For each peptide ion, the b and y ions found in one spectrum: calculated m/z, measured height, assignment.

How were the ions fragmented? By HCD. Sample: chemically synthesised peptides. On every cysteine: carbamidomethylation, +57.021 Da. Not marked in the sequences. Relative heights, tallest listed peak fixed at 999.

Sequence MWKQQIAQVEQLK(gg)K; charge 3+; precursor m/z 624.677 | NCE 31
pk 147.113 220 (y1)
pk 318.127 280 (b2)
pk 351.673 100 (b5²⁺)
pk 389.251 539 (y2)
pk 408.215 150 (b6²⁺)
pk 443.734 130 (b7²⁺)
pk 446.222 50 (b3)
pk 493.785 80 (y7²⁺)
pk 502.335 320 (y3)
pk 507.763 150 (b8²⁺)
pk 529.304 90 (y8²⁺)
pk 574.281 150 (b4)
pk 630.393 380 (y4)
pk 702.339 310 (b5)
pk 759.436 999 (y5)
pk 777.952 490 (y12²⁺)
pk 815.423 170 (b6)
pk 858.504 809 (y6)
pk 863.459 40 (b13²⁺)
pk 870.991 290 (y13²⁺)
pk 886.460 190 (b7)
pk 986.563 410 (y7)
pk 1014.519 140 (b8)
pk 1057.600 390 (y8)
pk 1113.587 60 (b9)
pk 1170.684 40 (y9)

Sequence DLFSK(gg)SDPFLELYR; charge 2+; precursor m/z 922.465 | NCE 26
pk 175.119 100 (y1)
pk 229.118 160 (b2)
pk 338.182 170 (y2)
pk 376.187 150 (b3)
pk 451.266 250 (y3)
pk 463.219 80 (b4)
pk 580.309 270 (y4)
pk 691.359 140 (y10²⁺)
pk 693.393 100 (y5)
pk 705.357 160 (b5)
pk 734.875 579 (y11²⁺)
pk 792.389 100 (b6)
pk 808.409 569 (y12²⁺)
pk 840.461 40 (y6)
pk 864.951 70 (y13²⁺)
pk 907.416 400 (b7)
pk 937.514 999 (y7)
pk 1052.541 330 (y8)
pk 1139.573 939 (y9)
pk 1151.537 50 (b9)
pk 1264.621 80 (b10)
pk 1381.711 130 (y10)
pk 1393.663 110 (b11)
pk 1468.743 170 (y11)
pk 1506.747 60 (b12)
pk 1615.812 20 (y12)
pk 1669.811 30 (b13)

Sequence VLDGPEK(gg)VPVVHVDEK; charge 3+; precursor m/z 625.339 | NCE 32
pk 147.113 80 (y1)
pk 213.160 200 (b2)
pk 276.155 180 (y2)
pk 314.158 20 (y5²⁺)
pk 328.187 70 (b3)
pk 363.693 20 (y6²⁺)
pk 385.208 20 (b4)
pk 391.182 120 (y3)
pk 413.227 20 (y7²⁺)
pk 461.753 130 (y8²⁺)
pk 490.251 120 (y4)
pk 511.287 30 (y9²⁺)
pk 525.285 10 (b9²⁺)
pk 611.304 20 (b6)
pk 627.310 340 (y5)
pk 632.356 30 (y10²⁺)
pk 696.878 10 (y11²⁺)
pk 726.378 220 (y6)
pk 745.404 160 (y12²⁺)
pk 773.915 150 (y13²⁺)
pk 799.930 10 (b14²⁺)
pk 825.446 70 (y7)
pk 831.428 150 (y14²⁺)
pk 853.441 110 (b7)
pk 887.970 30 (y15²⁺)
pk 922.499 999 (y8)
pk 952.510 40 (b8)
pk 1021.568 190 (y9)
pk 1148.631 10 (b10)
pk 1263.706 30 (y10)
pk 1392.748 20 (y11)

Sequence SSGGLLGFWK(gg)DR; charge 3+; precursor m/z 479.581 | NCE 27
pk 175.071 350 (b2)
pk 175.119 110 (y1)
pk 266.646 30 (y3²⁺)
pk 289.114 30 (b4)
pk 290.146 200 (y2)
pk 359.685 260 (y4²⁺)
pk 402.198 70 (b5)
pk 433.219 100 (y5²⁺)
pk 461.730 130 (y6²⁺)
pk 518.272 250 (y7²⁺)
pk 532.284 549 (y3)
pk 572.304 80 (b7)
pk 574.814 140 (y8²⁺)
pk 603.325 100 (y9²⁺)
pk 631.836 280 (y10²⁺)
pk 675.352 140 (y11²⁺)
pk 718.363 749 (y4)
pk 719.372 270 (b8)
pk 865.432 260 (y5)
pk 922.453 999 (y6)
pk 1035.537 170 (y7)

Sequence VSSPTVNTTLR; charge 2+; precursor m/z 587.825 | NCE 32
pk 175.119 80 (y1)
pk 187.108 110 (b2)
pk 288.203 20 (y2)
pk 352.208 10 (y6²⁺)
pk 389.251 60 (y3)
pk 402.732 10 (y7²⁺)
pk 451.259 999 (y8²⁺)
pk 490.298 110 (y4)
pk 494.775 220 (y9²⁺)
pk 604.341 500 (y5)
pk 703.410 350 (y6)
pk 804.457 350 (y7)
pk 901.510 589 (y8)
pk 988.542 240 (y9)
pk 1075.574 180 (y10)

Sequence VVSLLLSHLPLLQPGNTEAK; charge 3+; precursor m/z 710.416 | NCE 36
pk 147.113 60 (y1)
pk 199.144 270 (b2)
pk 218.150 110 (y2)
pk 286.176 100 (b3)
pk 347.193 50 (y3)
pk 358.682 100 (y7²⁺)
pk 399.260 30 (b4)
pk 425.263 20 (b8²⁺)
pk 448.240 80 (y4)
pk 512.344 40 (b5)
pk 562.283 50 (y5)
pk 619.305 130 (y6)
pk 625.428 20 (b6)
pk 712.460 10 (b7)
pk 716.357 999 (y7)
pk 844.416 30 (y8)
pk 849.519 90 (b8)
pk 957.500 50 (y9)
pk 962.603 210 (b9)
pk 1059.656 10 (b10)
pk 1070.584 20 (y10)
pk 1167.637 220 (y11)
pk 1172.740 80 (b11)
pk 1280.721 30 (y12)
pk 1285.824 20 (b12)

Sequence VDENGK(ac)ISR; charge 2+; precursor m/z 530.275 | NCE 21
pk 175.119 160 (y1)
pk 215.103 999 (b2)
pk 262.151 689 (y2)
pk 344.145 330 (b3)
pk 375.235 370 (y3)
pk 423.227 470 (y7²⁺)
pk 458.188 190 (b4)
pk 480.741 330 (y8²⁺)
pk 545.341 190 (y4)
pk 602.362 500 (y5)
pk 685.315 110 (b6)
pk 716.405 989 (y6)
pk 798.399 110 (b7)
pk 845.448 749 (y7)
pk 960.474 539 (y8)

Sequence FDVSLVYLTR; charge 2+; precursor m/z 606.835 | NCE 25
pk 175.119 40 (y1)
pk 263.103 669 (b2)
pk 276.167 110 (y2)
pk 362.171 230 (b3)
pk 382.737 10 (y6²⁺)
pk 389.251 140 (y3)
pk 449.203 120 (b4)
pk 475.787 60 (y8²⁺)
pk 552.314 669 (y4)
pk 562.287 120 (b5)
pk 651.382 799 (y5)
pk 661.356 60 (b6)
pk 764.466 410 (y6)
pk 824.419 10 (b7)
pk 851.499 999 (y7)
pk 950.567 410 (y8)
pk 1065.594 120 (y9)